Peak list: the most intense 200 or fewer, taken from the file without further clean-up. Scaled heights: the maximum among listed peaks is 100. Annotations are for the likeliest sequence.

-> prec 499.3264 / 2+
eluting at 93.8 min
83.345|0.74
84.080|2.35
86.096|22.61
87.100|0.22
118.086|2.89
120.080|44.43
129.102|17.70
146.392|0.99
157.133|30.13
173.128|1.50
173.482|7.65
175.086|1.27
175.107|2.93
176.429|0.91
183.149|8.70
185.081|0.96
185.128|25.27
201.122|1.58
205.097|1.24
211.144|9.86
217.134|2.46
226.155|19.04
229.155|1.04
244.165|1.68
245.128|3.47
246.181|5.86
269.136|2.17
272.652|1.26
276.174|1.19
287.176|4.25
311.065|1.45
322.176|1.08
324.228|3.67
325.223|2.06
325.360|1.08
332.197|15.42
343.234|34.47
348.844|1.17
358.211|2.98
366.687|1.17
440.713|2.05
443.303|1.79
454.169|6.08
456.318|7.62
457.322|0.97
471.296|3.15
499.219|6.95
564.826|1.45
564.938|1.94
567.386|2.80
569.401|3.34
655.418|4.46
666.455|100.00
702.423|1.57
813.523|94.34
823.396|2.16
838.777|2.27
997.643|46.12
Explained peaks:
84.080 → Imm-K-NH3
86.096 → Imm-L/I
87.100 → Imm-L/I 13C
118.086 → y1
120.080 → Imm-F
157.133 → a2
183.149 → int(PL-CO)
185.128 → b2
211.144 → int(PL)
217.134 → int(FP-CO)
226.155 → int(PK)
229.155 → y2-NH3
245.128 → int(FP)
246.181 → y2
324.228 → int(PLL)
325.223 → y3-H2O
332.197 → b3
343.234 → y3
358.211 → int(LFP)
456.318 → y4
457.322 → y4 13C
471.296 → int(LFPL)
569.401 → y5
655.418 → b6
666.455 → y6
813.523 → y7
997.643 → precursor
Peptide: ALFPLLPKV
Conf.: 99%
Formula: C51H84N10O10
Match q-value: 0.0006
Protein: E3 SUMO-protein ligase ZBED1 (ZBED1, O96006)
Protein's organism: Homo sapiens
Observed mass: 996.638 Da

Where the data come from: organism=Homo sapiens. HLA-I complexes from SK-N-MC/HLA-A*02:01 cells were immunoprecipitated (bb7.2 then w6/32) and acid-eluted. Peptides were fractionated on monolithic C18 RP-HPLC into pools, then analysed label-free on an Orbitrap Fusion. Sample conditions: run type: fraction series; strain: SK-N-MC expressing HLA-A*02:01; material: cells; health: Ewing sarcoma; treatment: untreated; extract: HLA class I peptides (bb7.2 immunoprecipitation); fraction: 4. The peptides were not produced by a protease digestion step. The instrument used was Orbitrap Fusion.